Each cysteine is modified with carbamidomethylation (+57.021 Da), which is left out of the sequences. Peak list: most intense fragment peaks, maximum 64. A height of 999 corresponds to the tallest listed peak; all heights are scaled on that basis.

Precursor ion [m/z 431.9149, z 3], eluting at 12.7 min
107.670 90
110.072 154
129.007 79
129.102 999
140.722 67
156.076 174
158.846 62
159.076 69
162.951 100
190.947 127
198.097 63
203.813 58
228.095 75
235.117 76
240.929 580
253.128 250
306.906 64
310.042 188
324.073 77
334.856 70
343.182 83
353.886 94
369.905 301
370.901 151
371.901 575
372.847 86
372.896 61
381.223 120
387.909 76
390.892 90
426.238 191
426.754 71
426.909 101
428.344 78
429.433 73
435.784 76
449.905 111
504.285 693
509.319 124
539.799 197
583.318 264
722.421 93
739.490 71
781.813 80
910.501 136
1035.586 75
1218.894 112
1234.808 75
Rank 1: KSAPSTGGVKKPH 0.99
PTMs: none
Chemical formula: C56H96N18O17
Theoretical neutral mass: 1292.7201 Da
Mass error: +2.2 ppm
Share of listed intensity explained: 32%
Backbone bonds with an ion: 9 of 12
Protein match: Histone H3.3 (H3-3A, P84243)
Protein's organism: Homo sapiens
Residues whose order the peaks leave open: S5-T6, G7-V9
Ion assignments:
Imm-H	110.072
y1	156.076
y2-H2O	235.117
y2	253.128
y3	381.223
precursor-NH3^3	426.238
y10^2	504.285
y4	509.319
y11^2	539.799
y12^2	583.318
y7	722.421
y9	910.501

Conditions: Species: Homo sapiens. Fragmentation was done with HCD.